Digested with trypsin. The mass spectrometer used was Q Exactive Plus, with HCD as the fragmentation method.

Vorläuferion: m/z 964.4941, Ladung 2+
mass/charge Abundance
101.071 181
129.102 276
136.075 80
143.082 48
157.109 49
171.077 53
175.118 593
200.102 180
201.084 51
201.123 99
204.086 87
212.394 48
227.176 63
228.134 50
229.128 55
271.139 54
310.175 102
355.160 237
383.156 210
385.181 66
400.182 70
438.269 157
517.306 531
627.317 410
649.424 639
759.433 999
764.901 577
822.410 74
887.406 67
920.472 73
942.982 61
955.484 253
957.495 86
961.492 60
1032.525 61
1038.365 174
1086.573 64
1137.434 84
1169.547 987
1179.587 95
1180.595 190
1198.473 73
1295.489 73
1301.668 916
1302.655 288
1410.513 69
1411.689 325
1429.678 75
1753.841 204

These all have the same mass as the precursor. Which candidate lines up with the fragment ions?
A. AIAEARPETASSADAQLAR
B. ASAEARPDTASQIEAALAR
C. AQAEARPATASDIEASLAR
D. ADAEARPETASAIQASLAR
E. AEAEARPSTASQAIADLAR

C: AQAEARPATASDIEASLAR. Matched b and y ions by option: 2 for A, 2 for B, 13 for C, 4 for D and 3 for E.

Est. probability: 0.99
Peak identities:
y7 759.433
b12 1169.547
y13 1301.668
y1 175.118
y15^2 764.901
y5 517.306
b6 627.317
b14 1411.689
precursor-H2O^2 955.484
b4-NH3 383.156
imm. Q 101.071
b2 200.102
internal SL 201.123
b4 400.182
y10 1032.525
y9 961.492
y2-NH3 229.128
b3 271.139
internal AE 201.084
y1-H2O 157.109